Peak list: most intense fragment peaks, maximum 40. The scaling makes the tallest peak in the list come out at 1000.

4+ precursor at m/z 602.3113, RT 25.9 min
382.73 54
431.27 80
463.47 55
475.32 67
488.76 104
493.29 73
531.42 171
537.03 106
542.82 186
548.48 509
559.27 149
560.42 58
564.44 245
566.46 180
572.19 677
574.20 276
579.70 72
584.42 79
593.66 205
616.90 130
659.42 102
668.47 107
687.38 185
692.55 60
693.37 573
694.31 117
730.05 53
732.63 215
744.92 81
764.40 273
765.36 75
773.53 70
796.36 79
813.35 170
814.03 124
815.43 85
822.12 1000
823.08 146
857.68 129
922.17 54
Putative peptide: [TMTpro]-TSAEAPSHHLQQQQQQQR
Probability correct: 99%
PTMs: a TMTpro tag on the N-terminus; Precursor mass error: +1.7 ppm; Share of listed intensity explained: 80%; Bonds covered: 13 of 17; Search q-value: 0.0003; Stretches of unproven order: T1-S2, H8-L10
Peak assignments: y3 at 431.27; y4 at 559.27; y5 at 687.38; y6 at 815.43; y11^2+ at 730.05; y12^2+ at 773.53; y13^2+ at 822.12; y13^3+ at 548.48; y14^2+ at 857.68; y14^3+ at 572.19; y15^2+ at 922.17; b2 at 493.29; b3 at 564.44; b4 at 693.37; b5 at 764.40; b10^2+ at 668.47; b11^2+ at 732.63; b11^3+ at 488.76; b12^2+ at 796.36; b12^3+ at 531.42; b13^3+ at 574.20; b14^3+ at 616.90; b17^3+ at 744.92; b2-18 at 475.32; b10-18^2+ or b15^3+ at 659.42; y4 iso1 at 560.42; b4 iso1 at 694.31; b5 iso1 at 765.36

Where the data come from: The sample is from Homo sapiens. Sample details: strain: neuroblastoma cell line expressing inducible ALK-BirA*; material: cells; extract: streptavidin pull-down of biotinylated proteins. The digesting enzyme was trypsin. Instrument = Orbitrap Fusion Lumos; fragmentation = CID. Low-resolution MS/MS; allow 0.5 m/z on fragment masses.